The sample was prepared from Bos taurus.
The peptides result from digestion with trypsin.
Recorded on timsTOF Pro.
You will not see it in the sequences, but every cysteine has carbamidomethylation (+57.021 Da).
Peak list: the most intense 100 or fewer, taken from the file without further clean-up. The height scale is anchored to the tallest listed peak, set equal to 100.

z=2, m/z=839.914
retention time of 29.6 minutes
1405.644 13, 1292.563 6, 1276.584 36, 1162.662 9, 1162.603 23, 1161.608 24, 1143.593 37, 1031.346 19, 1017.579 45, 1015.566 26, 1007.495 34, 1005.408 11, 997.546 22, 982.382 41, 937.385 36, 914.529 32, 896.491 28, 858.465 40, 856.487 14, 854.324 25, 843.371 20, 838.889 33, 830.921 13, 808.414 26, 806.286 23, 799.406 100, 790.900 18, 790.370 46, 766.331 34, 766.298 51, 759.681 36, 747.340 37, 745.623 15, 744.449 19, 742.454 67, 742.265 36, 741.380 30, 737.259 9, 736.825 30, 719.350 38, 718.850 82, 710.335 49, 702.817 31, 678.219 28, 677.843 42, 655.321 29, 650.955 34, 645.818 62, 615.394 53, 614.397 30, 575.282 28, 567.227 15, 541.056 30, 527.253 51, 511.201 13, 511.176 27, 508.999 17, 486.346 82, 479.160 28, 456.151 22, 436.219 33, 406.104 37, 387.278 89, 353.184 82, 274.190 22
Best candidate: EIQM(+15.99)M(+15.99)TGNQQVLVR [0.99]
Modified residues: oxidation on M4 and oxidation on M5
Monoisotopic mass: 1677.8178 Da
Backbone bonds with an ion: 9 of 13
Protein match: NADP-retinol dehydrogenase (RDH11, A0AAA9T8I6)
Position in protein: 201-214
Taxon: Bos taurus
Residues the ladder does not order: E1-I2, Q3-M4, M5-T6, V13-R14
Peak labels: 274.190 (y2); 353.184 (b3-H2O); 387.278 (y3); 486.346 (y4); 614.397 (y5); 645.818 (y11-H2O 2+); 710.335 (y12-NH3 2+); 718.850 (y12 2+); 719.350 (y12 2+ isotope); 742.454 (y6); 766.298 (b6); 830.921 (prec-H2O 2+); 856.487 (y7); 896.491 (y8-NH3); 937.385 (b8); 997.546 (y9-NH3); 1143.593 (y10-H2O); 1161.608 (y10); 1162.603 (y10 isotope); 1292.563 (b11); 1405.644 (b12)